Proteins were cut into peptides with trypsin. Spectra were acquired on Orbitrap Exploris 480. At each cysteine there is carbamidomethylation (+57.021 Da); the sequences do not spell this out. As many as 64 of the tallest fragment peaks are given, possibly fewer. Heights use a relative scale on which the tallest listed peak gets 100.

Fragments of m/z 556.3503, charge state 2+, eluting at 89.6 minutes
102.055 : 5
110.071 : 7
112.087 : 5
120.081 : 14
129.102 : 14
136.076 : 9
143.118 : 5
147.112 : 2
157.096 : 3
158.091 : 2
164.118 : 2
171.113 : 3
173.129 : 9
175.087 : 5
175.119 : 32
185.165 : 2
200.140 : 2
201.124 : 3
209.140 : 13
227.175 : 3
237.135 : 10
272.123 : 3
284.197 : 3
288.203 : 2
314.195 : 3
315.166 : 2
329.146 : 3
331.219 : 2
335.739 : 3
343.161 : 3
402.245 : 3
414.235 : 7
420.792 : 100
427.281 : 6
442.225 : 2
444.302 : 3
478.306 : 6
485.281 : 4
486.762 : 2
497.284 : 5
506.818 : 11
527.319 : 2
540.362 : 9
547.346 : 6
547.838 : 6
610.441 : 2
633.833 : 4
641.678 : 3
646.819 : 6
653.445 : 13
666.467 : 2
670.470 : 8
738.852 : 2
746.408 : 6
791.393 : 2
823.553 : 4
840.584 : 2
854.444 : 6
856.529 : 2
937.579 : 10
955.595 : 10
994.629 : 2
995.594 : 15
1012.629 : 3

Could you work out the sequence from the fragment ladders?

The 2+ precursor ion, m/z 556.3503, has neutral mass 1110.686 Da.

y series, reading in from the C-terminus, initial value water plus a proton (19.018):
y1 175.119: +156.101 = R
y2 331.219: +156.100 = R
y3 444.302: +113.083 = L/I
y5 670.470: +226.168 = perhaps L/I + L/I
y7 840.584: +170.114 = a gap that may be A + V, or G + L/I (this step gives no order)
y8 955.595: +115.011 = D
y9 1012.629: +57.034 = G
MH+ - last y ion: 99.06 = V

The b series goes from the N-terminus, and its starting value is a proton (1.007):
b? 157.096: +156.089 = a gap that may be R, or G + V (this step gives no order)
b? 272.123: +115.027 = D
b? 329.146: +57.023 = G
b? 442.225: +113.079 = L/I
b? 937.579: +495.354 = an open gap
Between the last b ion and the whole peptide (MH+ - H2O): 156.10 = R

The steps fix VGDGL{226.168}LRR, where a mass stands for residues that they leave open. I and L are not distinguished.

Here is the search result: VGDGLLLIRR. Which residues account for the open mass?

- LL: calculated 226.168, observed 226.168
Whole peptide: calculated 1110.687 Da, measured 1110.686.

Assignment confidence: very strong
Fragment matches: immonium R-NH3 = 112.087; a2 = 129.102; int GL-CO = 143.118; b2 = 157.096; y1-NH3 = 158.091; int GL = 171.113; y1 = 175.119; int LL = 227.175; b3 = 272.123; int GLL = 284.197; y2-NH3 = 314.195; b4 = 329.146; y2 = 331.219; y5++ = 335.739; int GDGL = 343.161; a5 = 414.235; y7++ = 420.792; y3-NH3 = 427.281; b5 = 442.225; y3 = 444.302; y8++ = 478.306; y9++ = 506.818; y4-NH3 = 540.362; prec-H2O++ = 547.346; prec-NH3++ = 547.838; y5-NH3 = 653.445; y5 = 670.470; y7-NH3 = 823.553; y7 = 840.584; b9 = 937.579; y8 = 955.595; y9-NH3 = 995.594; y9 = 1012.629